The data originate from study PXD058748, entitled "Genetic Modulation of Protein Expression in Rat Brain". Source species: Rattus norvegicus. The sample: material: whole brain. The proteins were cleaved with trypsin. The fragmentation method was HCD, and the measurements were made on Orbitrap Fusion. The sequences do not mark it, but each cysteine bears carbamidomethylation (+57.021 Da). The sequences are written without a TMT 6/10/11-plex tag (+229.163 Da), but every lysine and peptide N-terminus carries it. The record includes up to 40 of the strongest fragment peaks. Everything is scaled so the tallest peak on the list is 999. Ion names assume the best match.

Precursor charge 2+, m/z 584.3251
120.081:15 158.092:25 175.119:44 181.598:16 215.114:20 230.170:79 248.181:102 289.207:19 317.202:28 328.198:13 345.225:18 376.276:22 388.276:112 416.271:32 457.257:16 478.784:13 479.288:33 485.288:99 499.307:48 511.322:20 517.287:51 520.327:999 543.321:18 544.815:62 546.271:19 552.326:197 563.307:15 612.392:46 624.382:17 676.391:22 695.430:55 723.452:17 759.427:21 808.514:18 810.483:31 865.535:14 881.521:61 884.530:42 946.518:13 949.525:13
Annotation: 158.09 = y1-NH3+ | 175.12 = y1+ | 215.11 = y2-NH3+ | 230.17 = whole tag | 289.21 = a1+ | 317.20 = b1+ | 328.20 = y3-NH3+ | 345.23 = y3+ | 388.28 = a2+ | 416.27 = b2+ | 499.31 = b3-CH4SO+ | 552.33 = precursor-CH4SO++ | 563.31 = b3+ | 612.39 = b4-CH4SO+ | 676.39 = b4+ | 759.43 = b5-CH4SO+
Possible sequences:
1. SVM[Oxidation]LM[Oxidation]LGR | 90%
Theoretical neutral mass: 1166.6354 Da
Precursor error: +0.2 ppm
Bond coverage: 6 of 7
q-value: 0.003
From protein: RAB11-binding protein RELCH (Relch, A0A8I5ZRA1)
Position in protein: 520-527
Species: Rattus norvegicus
Neutral mass: 1166.636 Da
Order not fixed by the main ion series: L6-G7